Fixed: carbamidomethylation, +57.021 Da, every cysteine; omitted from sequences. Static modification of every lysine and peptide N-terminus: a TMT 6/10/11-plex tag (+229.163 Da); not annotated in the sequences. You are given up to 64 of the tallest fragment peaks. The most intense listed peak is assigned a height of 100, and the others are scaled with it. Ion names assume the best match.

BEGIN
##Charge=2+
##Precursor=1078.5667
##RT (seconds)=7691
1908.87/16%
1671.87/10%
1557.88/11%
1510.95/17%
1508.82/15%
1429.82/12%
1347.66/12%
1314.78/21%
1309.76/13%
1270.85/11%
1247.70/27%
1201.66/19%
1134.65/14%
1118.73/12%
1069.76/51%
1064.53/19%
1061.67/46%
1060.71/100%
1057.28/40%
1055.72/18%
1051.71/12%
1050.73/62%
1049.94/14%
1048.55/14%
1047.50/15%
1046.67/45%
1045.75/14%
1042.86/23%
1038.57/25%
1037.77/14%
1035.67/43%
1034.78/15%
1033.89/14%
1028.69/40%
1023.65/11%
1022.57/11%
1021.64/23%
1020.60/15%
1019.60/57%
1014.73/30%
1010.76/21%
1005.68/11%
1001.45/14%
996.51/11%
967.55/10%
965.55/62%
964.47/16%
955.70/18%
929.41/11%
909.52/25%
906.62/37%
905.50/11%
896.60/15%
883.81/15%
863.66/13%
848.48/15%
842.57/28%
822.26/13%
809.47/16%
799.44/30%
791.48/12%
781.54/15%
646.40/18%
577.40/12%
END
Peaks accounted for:
- p-H2O++, 1069.76
- b7, 842.57
- y7, 1038.57
- y7-NH3, 1021.64
- y9, 1314.78
- y8, 1201.66
- b8, 955.70
- b9, 1118.73
- y10, 1429.82
- y7-NH3 isotope, 1022.57
- y12, 1557.88
- y13, 1671.87
- y6, 967.55
Proposed sequence: AALNGADIYAGCCTLK
Match probability: 90%
PTMs: only the fixed ones
Chemical formula: C87[13C]8H156N22[15N]2O28S2
Monoisotopic mass: 2155.1171 Da
Error: +0.8 ppm
Share of listed intensity explained: 18%
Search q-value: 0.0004
Protein match: Heterogeneous nuclear ribonucleoprotein L-like (Hnrnpll, Q921F4)
Location: 272-287
Species: Mus musculus
Stretches of unproven order: A1-L3, G5-A6, G11-K16

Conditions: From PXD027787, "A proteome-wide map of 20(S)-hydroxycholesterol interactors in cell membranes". The material is from Mus musculus. Conditions of this sample: strain: NIH3T3; material: cell lysate; extract: biotinylated 20(S)-hydroxycholesterol probe pulldown; method: TMT10plex labelling, real-time search. enzyme=trypsin. The method of fragmentation was CID. MS2 resolution: low (0.5 m/z tolerance).